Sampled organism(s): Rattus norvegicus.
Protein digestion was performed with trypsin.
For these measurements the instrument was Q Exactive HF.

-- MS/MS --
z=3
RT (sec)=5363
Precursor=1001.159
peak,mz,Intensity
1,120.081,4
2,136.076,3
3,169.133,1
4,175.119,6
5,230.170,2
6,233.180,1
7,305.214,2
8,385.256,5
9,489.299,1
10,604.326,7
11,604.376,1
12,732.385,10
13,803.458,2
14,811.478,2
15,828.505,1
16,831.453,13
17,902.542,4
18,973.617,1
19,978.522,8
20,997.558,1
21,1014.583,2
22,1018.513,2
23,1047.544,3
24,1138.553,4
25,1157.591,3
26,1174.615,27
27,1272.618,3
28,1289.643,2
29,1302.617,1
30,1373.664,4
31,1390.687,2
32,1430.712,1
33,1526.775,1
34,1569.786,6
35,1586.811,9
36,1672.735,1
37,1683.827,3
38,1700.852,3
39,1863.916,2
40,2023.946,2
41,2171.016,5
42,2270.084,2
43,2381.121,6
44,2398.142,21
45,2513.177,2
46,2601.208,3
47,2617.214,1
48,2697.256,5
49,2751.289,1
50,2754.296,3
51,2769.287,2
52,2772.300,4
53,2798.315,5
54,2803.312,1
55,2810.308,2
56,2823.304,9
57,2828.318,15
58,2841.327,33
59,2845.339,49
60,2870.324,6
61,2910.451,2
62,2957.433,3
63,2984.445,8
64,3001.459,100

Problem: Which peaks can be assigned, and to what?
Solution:
120.081: imm(F)
136.076: imm(Y)
175.119: y1
305.214: whole tag
385.256: y3
489.299: b2
604.326: b3
732.385: b4
803.458: a5
811.478: y7-NH3
828.505: y7
831.453: b5
978.522: b6
997.558: y8-NH3
1014.583: y8
1138.553: b7
1157.591: y9-NH3
1174.615: y9
1272.618: y10-NH3
1289.643: y10
1373.664: y11-NH3
1390.687: y11
1569.786: y13-NH3
1586.811: y13
1683.827: y14-NH3
1700.852: y14
1863.916: y15
2023.946: y16
2171.016: y17
2270.084: y18
2381.121: y19-NH3
2398.142: y19
2513.177: y20
2617.214: b19
2697.256: b20-NH3
2810.308: b21-NH3
3001.459: precursor

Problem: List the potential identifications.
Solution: [TMTpro]-PSDQVFC[Carbamidomethyl]YNPVTDC[Carbamidomethyl]WSTVRPLR, very high

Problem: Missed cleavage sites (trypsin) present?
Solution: No missed cleavages.